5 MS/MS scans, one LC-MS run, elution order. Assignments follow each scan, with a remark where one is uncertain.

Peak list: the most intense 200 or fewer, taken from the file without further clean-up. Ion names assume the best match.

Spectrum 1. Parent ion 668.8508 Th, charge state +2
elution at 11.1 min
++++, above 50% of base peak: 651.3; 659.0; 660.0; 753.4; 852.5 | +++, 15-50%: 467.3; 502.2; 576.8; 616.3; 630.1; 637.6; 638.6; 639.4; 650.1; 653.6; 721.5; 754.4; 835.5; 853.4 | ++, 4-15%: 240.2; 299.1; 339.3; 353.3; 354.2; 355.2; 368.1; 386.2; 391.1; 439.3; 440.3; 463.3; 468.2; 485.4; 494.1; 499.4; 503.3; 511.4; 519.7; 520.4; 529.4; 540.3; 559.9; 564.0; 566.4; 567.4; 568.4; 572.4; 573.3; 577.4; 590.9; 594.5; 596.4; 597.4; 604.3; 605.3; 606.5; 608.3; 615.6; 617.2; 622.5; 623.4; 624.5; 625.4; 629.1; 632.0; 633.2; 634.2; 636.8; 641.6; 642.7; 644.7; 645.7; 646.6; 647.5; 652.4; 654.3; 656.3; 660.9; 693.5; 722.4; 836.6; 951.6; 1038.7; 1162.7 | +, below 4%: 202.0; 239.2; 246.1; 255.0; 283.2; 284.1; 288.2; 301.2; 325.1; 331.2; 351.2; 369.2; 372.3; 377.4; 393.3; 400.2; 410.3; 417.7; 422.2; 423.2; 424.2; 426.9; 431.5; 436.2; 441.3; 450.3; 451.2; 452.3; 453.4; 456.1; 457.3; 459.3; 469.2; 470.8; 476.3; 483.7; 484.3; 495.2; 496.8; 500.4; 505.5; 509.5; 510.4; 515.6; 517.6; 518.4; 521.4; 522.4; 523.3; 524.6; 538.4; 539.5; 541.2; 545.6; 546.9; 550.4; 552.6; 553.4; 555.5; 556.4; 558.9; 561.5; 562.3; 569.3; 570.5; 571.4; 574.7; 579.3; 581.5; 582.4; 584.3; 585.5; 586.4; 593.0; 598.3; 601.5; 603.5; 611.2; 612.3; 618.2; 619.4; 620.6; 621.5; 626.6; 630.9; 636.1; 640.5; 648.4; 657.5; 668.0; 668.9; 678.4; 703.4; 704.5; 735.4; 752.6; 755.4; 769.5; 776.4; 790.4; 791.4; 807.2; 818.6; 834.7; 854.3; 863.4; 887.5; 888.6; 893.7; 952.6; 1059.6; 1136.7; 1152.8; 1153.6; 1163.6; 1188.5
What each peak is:
* 457.3 = a5
* 467.3 = b5-H2O
* 485.4 = b5
* 502.2 = y4
* 503.3 = y4 M+1
* 566.4 = b6-H2O
* 576.8 = y10²⁺
* 616.3 = y5
* 617.2 = y5 M+1
* 624.5 = y11-H2O²⁺
* 703.4 = b7-H2O
* 721.5 = b7
* 722.4 = b7 M+1
* 735.4 = y6-H2O
* 753.4 = y6
* 754.4 = y6 M+1
* 835.5 = b8
* 836.6 = b8 M+1
* 852.5 = y7
* 853.4 = y7 M+1
* 951.6 = y8
* 952.6 = y8 M+1
Assignment: ALNSVVHNPTER
Probability correct: 99%

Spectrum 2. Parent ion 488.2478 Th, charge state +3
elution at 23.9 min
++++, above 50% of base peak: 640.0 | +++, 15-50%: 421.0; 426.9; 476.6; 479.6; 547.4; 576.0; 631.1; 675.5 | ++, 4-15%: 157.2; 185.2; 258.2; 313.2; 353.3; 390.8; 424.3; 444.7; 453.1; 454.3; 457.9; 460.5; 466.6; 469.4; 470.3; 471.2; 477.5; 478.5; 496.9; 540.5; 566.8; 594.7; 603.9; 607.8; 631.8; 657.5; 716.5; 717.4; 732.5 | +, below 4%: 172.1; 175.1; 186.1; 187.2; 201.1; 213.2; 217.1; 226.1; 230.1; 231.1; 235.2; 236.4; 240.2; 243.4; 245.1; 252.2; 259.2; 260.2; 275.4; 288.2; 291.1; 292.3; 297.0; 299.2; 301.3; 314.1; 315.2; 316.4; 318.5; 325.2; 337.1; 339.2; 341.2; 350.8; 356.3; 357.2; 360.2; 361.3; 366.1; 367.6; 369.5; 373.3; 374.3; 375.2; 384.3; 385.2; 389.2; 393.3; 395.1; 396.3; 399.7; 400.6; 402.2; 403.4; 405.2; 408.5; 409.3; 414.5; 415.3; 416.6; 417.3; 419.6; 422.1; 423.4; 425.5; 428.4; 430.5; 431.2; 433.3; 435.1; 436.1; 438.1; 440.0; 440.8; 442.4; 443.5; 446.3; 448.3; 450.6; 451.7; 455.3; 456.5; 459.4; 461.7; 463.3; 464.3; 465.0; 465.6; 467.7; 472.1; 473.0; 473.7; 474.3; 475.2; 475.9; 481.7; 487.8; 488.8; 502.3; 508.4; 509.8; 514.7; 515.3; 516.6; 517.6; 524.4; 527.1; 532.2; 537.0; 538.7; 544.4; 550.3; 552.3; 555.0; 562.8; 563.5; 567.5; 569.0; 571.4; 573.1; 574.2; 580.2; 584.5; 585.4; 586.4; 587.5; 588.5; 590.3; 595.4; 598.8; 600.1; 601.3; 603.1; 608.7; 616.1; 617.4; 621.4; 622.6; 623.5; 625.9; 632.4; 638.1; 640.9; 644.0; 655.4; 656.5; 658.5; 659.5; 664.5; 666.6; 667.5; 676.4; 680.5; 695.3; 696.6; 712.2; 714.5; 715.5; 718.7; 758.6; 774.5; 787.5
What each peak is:
* 185.2 = b2
* 313.2 = b3
* 384.3 = b4
* 385.2 = b4 M+1
* 426.9 = y10³⁺
* 540.5 = y8²⁺
* 576.0 = y9²⁺
* 640.0 = y10²⁺
* 675.5 = y11²⁺
Assignment: LAQATMFHQLM[Oxidation]R
Probability correct: 70%
Competing matches: LAQATM[Oxidation]FHQLMR (confidence 30%)
The site of the modification is ambiguous.

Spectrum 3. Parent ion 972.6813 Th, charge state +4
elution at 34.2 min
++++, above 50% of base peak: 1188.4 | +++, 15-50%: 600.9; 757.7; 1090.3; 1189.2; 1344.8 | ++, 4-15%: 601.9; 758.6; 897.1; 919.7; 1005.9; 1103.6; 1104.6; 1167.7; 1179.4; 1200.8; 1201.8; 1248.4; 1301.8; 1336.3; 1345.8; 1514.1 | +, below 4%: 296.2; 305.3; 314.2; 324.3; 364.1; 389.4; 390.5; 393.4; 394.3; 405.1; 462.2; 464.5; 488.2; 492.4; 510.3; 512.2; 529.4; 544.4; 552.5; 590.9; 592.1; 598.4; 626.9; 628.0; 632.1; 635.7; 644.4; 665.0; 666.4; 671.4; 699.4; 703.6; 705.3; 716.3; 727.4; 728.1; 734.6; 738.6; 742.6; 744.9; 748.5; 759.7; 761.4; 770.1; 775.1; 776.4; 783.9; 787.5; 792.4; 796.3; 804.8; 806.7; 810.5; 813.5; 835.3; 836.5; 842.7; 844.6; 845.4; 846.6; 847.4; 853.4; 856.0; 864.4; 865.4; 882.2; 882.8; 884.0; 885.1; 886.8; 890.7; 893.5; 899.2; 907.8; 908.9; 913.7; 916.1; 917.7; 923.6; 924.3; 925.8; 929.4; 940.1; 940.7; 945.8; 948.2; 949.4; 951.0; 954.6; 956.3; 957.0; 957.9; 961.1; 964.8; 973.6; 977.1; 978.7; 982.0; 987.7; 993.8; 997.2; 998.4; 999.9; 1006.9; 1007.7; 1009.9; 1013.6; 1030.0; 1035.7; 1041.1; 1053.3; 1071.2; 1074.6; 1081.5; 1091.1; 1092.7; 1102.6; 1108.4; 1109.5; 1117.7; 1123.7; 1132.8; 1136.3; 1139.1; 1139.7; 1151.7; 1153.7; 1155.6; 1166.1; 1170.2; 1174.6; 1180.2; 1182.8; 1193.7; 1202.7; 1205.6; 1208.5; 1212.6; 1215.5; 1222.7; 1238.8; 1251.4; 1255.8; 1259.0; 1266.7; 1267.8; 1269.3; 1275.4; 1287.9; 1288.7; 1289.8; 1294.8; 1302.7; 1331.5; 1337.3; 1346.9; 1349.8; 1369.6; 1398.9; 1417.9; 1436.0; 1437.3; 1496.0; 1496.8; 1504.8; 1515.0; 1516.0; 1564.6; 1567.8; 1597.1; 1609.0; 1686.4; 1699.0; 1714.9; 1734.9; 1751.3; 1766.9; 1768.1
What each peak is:
* 600.9 = y11²⁺
* 703.6 = b21³⁺
* 757.7 = y14²⁺
* 899.2 = b18²⁺
* 919.7 = y8
* 929.4 = b28³⁺
* 997.2 = b20-H2O²⁺
* 1090.3 = b22²⁺
* 1103.6 = y10
* 1179.4 = b24-H2O²⁺
* 1188.4 = b24²⁺
* 1200.8 = y11
* 1201.8 = y11 M+1
* 1344.8 = b27²⁺
* 1514.1 = y14
* 1515.0 = y14 M+1
Assignment: NHHSADVC[Carbamidomethyl]GGDGDGSVC[Carbamidomethyl]ADVPAPVPESPPSNSSEIIEK
Probability correct: 90%

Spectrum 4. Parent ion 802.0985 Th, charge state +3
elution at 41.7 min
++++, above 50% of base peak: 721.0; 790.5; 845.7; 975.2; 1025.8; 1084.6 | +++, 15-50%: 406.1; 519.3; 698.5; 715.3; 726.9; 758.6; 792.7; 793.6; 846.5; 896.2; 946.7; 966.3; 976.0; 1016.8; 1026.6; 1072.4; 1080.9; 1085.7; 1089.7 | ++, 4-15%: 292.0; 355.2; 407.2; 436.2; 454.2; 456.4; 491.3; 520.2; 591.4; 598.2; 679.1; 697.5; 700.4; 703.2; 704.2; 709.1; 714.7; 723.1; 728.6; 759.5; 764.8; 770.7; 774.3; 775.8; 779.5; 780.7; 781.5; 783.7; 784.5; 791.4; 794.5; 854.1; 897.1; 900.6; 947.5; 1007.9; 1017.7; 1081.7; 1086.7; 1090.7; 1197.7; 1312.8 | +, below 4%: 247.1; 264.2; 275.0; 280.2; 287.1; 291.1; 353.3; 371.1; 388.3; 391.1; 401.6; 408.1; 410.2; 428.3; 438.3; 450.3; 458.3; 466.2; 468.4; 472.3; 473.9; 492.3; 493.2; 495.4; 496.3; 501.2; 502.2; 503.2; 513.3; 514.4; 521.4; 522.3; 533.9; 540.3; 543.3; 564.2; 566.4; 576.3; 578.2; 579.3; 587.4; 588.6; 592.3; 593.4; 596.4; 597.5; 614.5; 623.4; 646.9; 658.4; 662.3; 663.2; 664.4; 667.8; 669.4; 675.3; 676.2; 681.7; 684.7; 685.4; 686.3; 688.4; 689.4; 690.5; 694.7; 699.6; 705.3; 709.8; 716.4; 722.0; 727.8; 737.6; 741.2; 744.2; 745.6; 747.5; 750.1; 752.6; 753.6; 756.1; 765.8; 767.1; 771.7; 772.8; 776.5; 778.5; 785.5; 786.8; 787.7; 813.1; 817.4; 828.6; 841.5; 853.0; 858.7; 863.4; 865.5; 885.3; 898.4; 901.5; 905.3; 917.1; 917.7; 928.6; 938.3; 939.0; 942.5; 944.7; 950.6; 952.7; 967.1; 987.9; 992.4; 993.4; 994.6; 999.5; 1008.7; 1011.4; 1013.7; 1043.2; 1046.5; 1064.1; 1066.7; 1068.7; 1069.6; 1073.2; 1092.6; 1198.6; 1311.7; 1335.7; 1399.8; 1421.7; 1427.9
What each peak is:
* 355.2 = b3
* 438.3 = b4-H2O
* 456.4 = b4
* 513.3 = b5
* 514.4 = b5 M+1
* 519.3 = b11-H2O²⁺
* 697.5 = b7-H2O
* 698.5 = y6
* 699.6 = y6 M+1
* 704.2 = y13²⁺
* 715.3 = b7
* 716.4 = b7 M+1
* 726.9 = y21³⁺
* 764.8 = y22³⁺
* 784.5 = a8
* 845.7 = y16²⁺
* 896.2 = y17²⁺
* 946.7 = y18²⁺
* 975.2 = y19²⁺
* 1016.8 = y20-H2O²⁺
* 1025.8 = y20²⁺
* 1089.7 = y21²⁺
Assignment: ILQTGTTPSVGGVNHEDPTVLLR
Probability correct: 90%

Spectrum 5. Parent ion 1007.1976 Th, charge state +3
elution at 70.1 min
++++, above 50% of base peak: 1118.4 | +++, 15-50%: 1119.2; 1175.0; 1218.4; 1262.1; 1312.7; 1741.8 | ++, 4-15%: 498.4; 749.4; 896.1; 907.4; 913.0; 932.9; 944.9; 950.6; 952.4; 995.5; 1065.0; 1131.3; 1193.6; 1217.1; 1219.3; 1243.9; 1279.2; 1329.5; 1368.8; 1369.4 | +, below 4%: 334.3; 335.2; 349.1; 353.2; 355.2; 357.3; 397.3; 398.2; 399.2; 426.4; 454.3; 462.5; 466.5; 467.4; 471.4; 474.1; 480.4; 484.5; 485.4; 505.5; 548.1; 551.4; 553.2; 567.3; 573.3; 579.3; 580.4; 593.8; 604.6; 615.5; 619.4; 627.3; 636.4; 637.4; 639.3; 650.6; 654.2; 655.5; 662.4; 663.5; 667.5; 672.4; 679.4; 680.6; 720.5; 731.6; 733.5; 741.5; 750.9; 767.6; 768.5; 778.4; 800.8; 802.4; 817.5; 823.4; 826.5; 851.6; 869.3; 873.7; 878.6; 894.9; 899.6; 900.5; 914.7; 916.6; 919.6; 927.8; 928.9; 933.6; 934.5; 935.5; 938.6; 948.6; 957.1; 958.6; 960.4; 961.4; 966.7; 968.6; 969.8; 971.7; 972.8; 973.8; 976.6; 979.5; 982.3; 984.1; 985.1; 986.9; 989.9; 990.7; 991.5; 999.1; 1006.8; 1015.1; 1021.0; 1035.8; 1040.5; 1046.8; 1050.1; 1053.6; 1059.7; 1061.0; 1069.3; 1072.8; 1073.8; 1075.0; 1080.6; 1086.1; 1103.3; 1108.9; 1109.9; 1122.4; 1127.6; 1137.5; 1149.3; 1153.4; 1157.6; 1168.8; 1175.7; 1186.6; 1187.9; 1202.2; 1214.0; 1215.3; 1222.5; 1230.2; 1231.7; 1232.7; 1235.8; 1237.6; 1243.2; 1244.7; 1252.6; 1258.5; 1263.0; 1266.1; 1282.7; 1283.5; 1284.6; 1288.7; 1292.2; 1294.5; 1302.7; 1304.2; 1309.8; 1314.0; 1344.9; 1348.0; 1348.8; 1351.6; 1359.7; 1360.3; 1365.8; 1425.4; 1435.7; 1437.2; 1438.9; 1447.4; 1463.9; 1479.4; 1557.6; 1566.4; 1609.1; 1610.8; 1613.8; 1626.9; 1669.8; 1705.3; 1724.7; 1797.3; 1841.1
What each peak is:
* 397.3 = b4
* 398.2 = b4 M+1
* 480.4 = b5-H2O
* 498.4 = b5
* 672.4 = b7
* 896.1 = y16²⁺
* 1118.4 = y20²⁺
* 1175.0 = y21²⁺
* 1218.4 = y22²⁺
* 1262.1 = y23²⁺
* 1368.8 = y25²⁺
* 1425.4 = y26²⁺
Assignment: AVILTSSIPTVFSAGLDINELHNPEPER
Probability correct: 90%

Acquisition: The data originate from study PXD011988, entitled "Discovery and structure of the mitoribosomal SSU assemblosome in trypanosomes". Biological source: Trypanosoma brucei brucei TREU927. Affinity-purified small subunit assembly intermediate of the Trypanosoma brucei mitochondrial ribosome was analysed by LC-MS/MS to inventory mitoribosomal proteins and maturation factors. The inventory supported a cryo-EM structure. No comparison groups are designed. Recorded for this sample: strain: TREU927; material: affinity-purified mitoribosomal small subunit assembly intermediate. Protease: trypsin. Mass spectrometer: LTQ Orbitrap Elite. Fragment tolerance: 0.5 m/z.